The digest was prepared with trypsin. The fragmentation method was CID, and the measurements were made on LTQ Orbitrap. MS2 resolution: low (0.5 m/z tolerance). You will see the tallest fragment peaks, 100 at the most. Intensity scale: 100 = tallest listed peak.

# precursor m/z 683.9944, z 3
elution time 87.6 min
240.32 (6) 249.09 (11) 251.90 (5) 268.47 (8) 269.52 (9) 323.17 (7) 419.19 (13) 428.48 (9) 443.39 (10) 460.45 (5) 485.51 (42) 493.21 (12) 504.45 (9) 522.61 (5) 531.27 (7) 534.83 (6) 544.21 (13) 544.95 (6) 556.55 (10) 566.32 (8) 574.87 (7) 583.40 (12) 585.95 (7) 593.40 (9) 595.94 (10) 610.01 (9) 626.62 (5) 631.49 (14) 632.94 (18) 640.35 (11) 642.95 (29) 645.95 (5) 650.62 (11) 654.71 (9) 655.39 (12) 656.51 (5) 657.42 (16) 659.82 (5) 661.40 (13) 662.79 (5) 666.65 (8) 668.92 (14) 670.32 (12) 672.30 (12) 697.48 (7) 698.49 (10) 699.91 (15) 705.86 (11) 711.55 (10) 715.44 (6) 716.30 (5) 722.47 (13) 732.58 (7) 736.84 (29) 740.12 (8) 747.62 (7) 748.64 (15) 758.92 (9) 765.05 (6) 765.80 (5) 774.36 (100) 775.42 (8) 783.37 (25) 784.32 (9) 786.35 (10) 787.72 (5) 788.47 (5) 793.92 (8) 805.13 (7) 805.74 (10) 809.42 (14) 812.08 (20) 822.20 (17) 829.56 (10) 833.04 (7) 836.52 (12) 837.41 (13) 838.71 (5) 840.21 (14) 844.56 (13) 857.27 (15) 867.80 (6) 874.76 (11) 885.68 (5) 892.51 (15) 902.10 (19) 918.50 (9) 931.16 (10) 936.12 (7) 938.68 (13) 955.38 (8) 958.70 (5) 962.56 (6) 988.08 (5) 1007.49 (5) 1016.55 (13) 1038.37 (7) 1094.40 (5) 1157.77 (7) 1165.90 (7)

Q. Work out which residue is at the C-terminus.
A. Residue: arginine (R).

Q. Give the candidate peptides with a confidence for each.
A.
1) TFMGEEAAGISAVETAFYR - 99%

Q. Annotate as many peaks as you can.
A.
485.51: y3+ +FYR
556.55: y4+ +A
657.42: y5+ +T
786.35: y6+ +E
885.68: y7+ +V
443.39: y7++
522.61: y9++ +SA
642.95: y12++ +AGI
249.09: b2+ +TF
566.32: b5+ +MGE
837.41: b8+ +EAA
1007.49: b10+ +GI
504.45: b10++
1094.40: b11+ +S
583.40: b12++ +A
632.94: b13++ +V
697.48: b14++ +E
783.37: b16++ +TA
857.27: b17++ +F
640.35: y5-NH3+
774.36: b16-H2O++
419.19: b4-H2O+ or b8++

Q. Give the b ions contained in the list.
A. b2, b5, b8, b10, b11, b12, b13, b14, b16 and b17.